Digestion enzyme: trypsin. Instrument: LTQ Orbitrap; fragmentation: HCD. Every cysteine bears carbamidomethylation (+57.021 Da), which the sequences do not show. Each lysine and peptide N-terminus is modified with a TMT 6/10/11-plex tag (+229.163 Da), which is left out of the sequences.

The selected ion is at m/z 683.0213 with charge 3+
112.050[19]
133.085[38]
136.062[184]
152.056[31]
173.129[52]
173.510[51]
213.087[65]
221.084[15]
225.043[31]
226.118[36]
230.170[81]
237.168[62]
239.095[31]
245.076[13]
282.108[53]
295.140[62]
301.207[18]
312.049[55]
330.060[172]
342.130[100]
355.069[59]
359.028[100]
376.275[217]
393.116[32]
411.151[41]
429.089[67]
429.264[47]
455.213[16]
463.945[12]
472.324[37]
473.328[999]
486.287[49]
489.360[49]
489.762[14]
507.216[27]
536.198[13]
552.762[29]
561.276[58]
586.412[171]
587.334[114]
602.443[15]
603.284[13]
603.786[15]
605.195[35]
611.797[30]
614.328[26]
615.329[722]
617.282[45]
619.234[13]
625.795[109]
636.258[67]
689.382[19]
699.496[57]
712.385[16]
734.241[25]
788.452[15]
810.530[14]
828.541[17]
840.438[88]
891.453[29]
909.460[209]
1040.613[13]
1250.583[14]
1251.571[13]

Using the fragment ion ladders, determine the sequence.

With a charge of 3+, the precursor at m/z 683.0213 amounts to 2046.042 Da as a neutral molecule.

In the y series, reading runs from the C-terminus and begins at water plus a proton (19.018):
y1 376.275: +357.257 = K(+229.16)
y2 473.328: +97.053 = P
y3 586.412: +113.084 = L/I
y4 699.496: +113.084 = L/I
y5 828.541: +129.045 = E
y7 1040.613: +212.072 = possibly D + P (order not shown)
The gap from the last y ion to the whole peptide (MH+) is 1006.44, which corresponds to a stretch that the mass alone does not identify

b series from the N-terminal end, starting value H+ (1.007):
b1 301.207: +300.200 = A with the terminal +229.16
b? 429.264: +128.057 = possibly Q, or A + G (order not shown)
b? 486.287: +57.023 = G
b? 615.329: +129.042 = E
b? 712.385: +97.056 = P
b? 840.438: +128.053 = Q

Across the two ladders, b 840.438 to the complement of y 1040.613: 167.01 = S(+79.97)

These steps get as far as A{128.057}GEPQS[Phospho]{212.072}ELLPK, leaving the gaps open. Mass does not tell L from I, so L stands for either.

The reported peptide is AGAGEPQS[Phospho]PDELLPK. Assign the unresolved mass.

GA accounts for the 128.057 gap (calc. 128.059).
PD accounts for the 212.072 gap (calc. 212.080).
The whole peptide comes to 2046.044 Da, against 2046.042 measured.

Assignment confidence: 0.99
Peak labels:
y1	376.275
y2	473.328
y2²⁺	237.168
y3	586.412
y4	699.496
y5	828.541
y7	1040.613
b1	301.207
b3	429.264
b4	486.287
b5	615.329
b6	712.385
b7	840.438
y5-H2O	810.530
b8-H3PO4	909.460
b11-H3PO4	1250.583
a5	587.334
int. PD	213.087
int. PQ	226.118
int. DE	245.076
int. PDE	342.130
int. PQS[Phospho]	393.116
int. PDEL	455.213
int. PQS[Phospho]PD	605.195
int. PQS[Phospho]PDE	734.241
whole tag	230.170